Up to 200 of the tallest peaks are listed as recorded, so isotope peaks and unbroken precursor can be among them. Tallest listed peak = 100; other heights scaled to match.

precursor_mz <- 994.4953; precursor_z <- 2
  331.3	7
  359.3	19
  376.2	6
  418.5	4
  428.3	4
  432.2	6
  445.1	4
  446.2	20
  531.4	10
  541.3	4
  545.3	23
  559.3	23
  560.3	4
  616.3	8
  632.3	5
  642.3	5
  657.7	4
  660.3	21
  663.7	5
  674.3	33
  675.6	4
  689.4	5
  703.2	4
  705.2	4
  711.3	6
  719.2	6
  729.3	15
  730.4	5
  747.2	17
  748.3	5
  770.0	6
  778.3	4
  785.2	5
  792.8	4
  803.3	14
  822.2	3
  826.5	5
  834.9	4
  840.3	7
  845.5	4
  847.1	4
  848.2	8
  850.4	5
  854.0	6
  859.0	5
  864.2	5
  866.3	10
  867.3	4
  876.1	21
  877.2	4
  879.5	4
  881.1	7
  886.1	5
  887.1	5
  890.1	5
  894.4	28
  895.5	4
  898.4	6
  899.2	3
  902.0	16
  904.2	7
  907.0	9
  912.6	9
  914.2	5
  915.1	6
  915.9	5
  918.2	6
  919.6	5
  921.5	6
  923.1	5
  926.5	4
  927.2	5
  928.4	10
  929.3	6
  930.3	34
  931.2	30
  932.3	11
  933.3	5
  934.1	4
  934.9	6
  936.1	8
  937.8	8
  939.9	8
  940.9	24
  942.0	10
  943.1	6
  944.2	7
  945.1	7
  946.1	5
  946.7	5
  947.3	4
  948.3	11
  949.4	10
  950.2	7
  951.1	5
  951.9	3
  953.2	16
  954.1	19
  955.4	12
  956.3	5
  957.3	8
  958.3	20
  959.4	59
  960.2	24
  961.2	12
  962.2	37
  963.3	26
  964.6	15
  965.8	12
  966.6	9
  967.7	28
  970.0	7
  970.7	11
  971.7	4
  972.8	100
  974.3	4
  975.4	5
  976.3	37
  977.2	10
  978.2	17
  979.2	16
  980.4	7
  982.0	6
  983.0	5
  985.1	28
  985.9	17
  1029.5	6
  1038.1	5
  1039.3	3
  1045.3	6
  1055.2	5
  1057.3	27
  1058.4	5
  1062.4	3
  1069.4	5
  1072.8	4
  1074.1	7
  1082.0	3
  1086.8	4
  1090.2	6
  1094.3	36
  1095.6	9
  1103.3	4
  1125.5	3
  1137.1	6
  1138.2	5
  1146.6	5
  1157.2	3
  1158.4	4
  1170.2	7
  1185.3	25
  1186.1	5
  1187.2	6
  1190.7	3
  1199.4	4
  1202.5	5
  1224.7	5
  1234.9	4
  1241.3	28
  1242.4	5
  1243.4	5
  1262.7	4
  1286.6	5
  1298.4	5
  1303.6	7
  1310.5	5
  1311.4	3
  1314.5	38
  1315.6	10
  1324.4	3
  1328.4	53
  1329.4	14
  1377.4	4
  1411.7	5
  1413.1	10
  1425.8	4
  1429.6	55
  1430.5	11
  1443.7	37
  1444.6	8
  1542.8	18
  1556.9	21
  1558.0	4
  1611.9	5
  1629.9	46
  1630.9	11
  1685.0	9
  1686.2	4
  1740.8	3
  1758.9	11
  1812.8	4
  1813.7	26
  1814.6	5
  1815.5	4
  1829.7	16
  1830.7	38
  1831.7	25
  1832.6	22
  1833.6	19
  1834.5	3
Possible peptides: {"[+229.1629]-ESLTSFYQEEIQER": "confident"}
Precursor mass error: +1.2 ppm
Intensity explained: 32%
Species: Homo sapiens
Precursor neutral mass: 1986.976 Da
Residues the ladder does not order: I11-E13
Peak labels:
359.3,b1
446.2,b2
531.4,a3
541.3,b3-H2O
545.3,y4
559.3,b3
560.3,b3 13C
632.3,a4
642.3,b4-H2O
660.3,b4
674.3,y5
719.2,a5
729.3,b5-H2O
730.4,b5-H2O 13C
747.2,b5
748.3,b5 13C
803.3,y6
866.3,a6
894.4,b6
895.5,b6 13C
1057.3,b7
1058.4,b7 13C
1094.3,y8
1241.3,y9
1242.4,y9 13C
1310.5,y10-H2O
1314.5,b9
1315.6,b9 13C
1328.4,y10
1329.4,y10 13C
1429.6,y11
1430.5,y11 13C
1443.7,b10
1444.6,b10 13C
1542.8,y12
1629.9,y13
1630.9,y13 13C
1813.7,b13
1814.6,b13 13C

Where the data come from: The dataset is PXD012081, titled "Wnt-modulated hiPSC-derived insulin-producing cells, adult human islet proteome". Sample organism: Homo sapiens. Conditions of this sample: run type: fraction series; material: hiPSC-derived pancreatic endocrine cells and adult pancreatic islets (mixed in TMT pool); extract: basic pH reversed-phase peptide fraction. Cleaved with trypsin. The mass spectrometer used was Orbitrap Fusion, with CID as the fragmentation method. The fragment scans are low resolution (about ±0.5 m/z).